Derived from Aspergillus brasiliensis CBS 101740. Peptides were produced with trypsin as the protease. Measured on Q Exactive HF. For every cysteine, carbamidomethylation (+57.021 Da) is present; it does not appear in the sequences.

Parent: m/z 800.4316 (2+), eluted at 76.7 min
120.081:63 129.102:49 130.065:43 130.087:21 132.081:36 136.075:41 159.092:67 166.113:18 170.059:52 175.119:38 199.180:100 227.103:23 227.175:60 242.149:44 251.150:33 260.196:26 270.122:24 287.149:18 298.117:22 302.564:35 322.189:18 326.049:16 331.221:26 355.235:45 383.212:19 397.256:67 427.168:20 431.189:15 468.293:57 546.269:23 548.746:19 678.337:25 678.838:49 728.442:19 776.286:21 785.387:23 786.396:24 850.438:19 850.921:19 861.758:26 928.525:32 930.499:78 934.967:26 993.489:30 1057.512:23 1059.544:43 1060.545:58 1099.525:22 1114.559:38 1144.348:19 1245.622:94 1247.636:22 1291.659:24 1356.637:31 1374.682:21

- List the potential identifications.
  #1 ILQWESDFLAHLK (99%)

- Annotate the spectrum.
  y(2)	260.196
y(3)	397.256
y(4)	468.293
y(6)	728.442
y(8)	930.499
y(9)	1059.544
y(10)	1245.622
b(2)	227.175
b(3)	355.235
y(1)-H2O	129.102
y(1)-NH3	130.087
y(11)-H2O++	678.337
y(11)-NH3++	678.838
b(9)-H2O	1114.559
a(2)	199.180
LQ internal	242.149
HL internal	251.150
LAH internal	322.189
imm(F)	120.081
imm(W)	159.092

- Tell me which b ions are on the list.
  b2 and b3.